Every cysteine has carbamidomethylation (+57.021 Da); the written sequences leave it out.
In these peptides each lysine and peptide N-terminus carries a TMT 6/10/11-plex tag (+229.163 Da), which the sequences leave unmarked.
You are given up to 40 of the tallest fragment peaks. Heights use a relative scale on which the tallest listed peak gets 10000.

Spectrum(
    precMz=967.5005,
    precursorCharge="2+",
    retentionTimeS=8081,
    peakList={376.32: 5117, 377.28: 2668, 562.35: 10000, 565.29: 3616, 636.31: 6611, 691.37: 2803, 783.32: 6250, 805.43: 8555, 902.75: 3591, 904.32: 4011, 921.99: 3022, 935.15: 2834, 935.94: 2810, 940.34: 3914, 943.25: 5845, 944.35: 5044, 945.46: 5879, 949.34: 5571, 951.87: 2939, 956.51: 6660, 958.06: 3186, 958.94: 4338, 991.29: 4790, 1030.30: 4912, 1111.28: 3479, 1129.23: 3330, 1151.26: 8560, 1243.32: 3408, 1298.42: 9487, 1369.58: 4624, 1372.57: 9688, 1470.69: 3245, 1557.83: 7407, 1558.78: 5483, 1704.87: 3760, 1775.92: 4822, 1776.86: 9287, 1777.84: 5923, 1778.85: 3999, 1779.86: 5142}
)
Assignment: FSTAFCSVNEWK
ID confidence: 99%
Alternatives: nothing close
Precursor mass error: +2.8 ppm
Share of listed intensity explained: 57%
Cleavages seen: 11 of 11
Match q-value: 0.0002
Protein: F-box only protein 30 (FBXO30, Q8TB52)
Taxon: Homo sapiens
Order taken from the database: none
Peak assignments: 376.32 is y1; 562.35 is y2; 691.37 is y3; 805.43 is y4; 904.32 is y5; 991.29 is y6; 1151.26 is y7; 1298.42 is y8; 1369.58 is y9; 1470.69 is y10; 1557.83 is y11; 565.29 is b3; 636.31 is b4; 783.32 is b5; 943.25 is b6; 1030.30 is b7; 1243.32 is b9; 1372.57 is b10; 958.06 is p-H2O^2+; 1558.78 is y11 M+1

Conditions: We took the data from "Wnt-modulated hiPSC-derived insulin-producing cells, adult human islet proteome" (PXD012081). This sample is of Homo sapiens origin. Sample conditions: run type: fraction series; material: hiPSC-derived pancreatic endocrine cells and adult pancreatic islets (mixed in TMT pool); extract: basic pH reversed-phase peptide fraction. Protease used: trypsin. MS2 spectra: CID, acquired on Orbitrap Fusion. Fragments were measured at unit resolution, so match them within 0.5 m/z.